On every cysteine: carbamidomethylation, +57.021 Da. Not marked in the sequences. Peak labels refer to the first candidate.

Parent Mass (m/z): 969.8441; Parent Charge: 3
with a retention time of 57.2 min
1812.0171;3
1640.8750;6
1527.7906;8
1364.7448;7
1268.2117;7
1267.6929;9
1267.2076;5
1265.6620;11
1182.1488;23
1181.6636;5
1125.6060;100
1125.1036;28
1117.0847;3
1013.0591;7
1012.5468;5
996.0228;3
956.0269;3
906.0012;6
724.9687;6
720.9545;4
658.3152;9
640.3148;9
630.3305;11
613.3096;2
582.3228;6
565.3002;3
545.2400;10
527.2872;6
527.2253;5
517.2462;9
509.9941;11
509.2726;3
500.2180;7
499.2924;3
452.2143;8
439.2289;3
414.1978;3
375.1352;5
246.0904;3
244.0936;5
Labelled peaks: 1265.6620 is y11, 1364.7448 is y12, 1527.7906 is y13, 1640.8750 is y14, 906.0012 is y16++, 1012.5468 is y18++, 1125.6060 is y20++, 1182.1488 is y21++, 1267.2076 is y23++, 246.0904 is b3, 375.1352 is b4, 545.2400 is b6, 658.3152 is b7, 1117.0847 is y20-NH3++, 527.2253 is b6-H2O, 640.3148 is b7-H2O, 517.2462 is a6, 630.3305 is a7, 244.0936 is int. Q(deam)N
First choice: MGGEGLLPQ(deam)NVGLLYVGGYERPFAQIK
Match confidence: tentative, 50%
Other contenders: MGGEGLLPQN(deam)VGLLYVGGYERPFAQIK (tentative, 40%); anything else (doubtful, 10%)
These differ only in where the modification sits.
From protein: mRNA-capping enzyme (RNGTT, O60942); Species: Homo sapiens; Neutral mass: 2906.510 Da

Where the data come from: The sample derives from Homo sapiens. Peptides were generated by digestion with trypsin. Fragmentation: HCD.